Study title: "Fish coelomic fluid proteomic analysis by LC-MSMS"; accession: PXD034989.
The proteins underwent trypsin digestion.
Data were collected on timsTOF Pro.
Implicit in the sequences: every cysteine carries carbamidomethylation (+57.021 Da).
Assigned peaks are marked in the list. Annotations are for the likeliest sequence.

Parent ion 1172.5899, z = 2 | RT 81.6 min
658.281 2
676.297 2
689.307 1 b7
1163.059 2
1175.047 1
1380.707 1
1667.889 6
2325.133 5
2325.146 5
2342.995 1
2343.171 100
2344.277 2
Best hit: EQLSSGSLYYGQELETLEGIK (prob. 0.60); else other (prob. 0.40)